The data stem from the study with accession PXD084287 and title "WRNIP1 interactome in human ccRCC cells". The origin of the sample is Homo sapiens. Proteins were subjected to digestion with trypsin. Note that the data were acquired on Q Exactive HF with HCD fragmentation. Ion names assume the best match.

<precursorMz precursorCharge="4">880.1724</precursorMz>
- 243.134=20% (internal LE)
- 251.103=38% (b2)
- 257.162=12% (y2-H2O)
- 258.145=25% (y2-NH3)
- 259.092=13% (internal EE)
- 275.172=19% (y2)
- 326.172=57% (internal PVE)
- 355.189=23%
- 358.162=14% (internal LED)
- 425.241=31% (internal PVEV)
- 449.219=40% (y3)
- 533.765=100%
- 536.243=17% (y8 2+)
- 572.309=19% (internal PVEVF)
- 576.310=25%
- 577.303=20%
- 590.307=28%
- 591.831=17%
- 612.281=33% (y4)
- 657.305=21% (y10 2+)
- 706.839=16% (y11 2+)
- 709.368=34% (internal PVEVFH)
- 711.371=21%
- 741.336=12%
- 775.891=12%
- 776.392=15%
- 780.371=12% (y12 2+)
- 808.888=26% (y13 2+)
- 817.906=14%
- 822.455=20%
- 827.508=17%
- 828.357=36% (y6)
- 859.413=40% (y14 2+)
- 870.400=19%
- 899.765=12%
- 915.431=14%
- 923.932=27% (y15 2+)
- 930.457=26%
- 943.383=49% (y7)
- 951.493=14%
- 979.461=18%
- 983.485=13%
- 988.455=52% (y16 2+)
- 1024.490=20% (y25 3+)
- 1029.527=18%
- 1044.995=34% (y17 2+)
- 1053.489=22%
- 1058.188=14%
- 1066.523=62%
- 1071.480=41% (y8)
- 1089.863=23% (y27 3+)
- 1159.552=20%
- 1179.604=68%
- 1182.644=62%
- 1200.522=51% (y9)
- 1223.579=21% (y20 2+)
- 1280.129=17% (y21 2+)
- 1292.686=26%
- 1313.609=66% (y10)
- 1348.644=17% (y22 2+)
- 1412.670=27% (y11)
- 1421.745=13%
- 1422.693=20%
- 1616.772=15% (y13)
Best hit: SYPVEVFHLEDIIEETGFVLEKDSEYC[+71.0371]QK (confidence 90%)
Formula: C159H237N35O53S; Precursor mass error: -1.2 ppm; Matched intensity: 56%; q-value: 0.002; Organism: Homo sapiens; Measured neutral mass: 3516.660 Da; Order taken from the database: S1-Y2, P3-V4, E5-F7, E10-I12, S24-E25, Q28-K29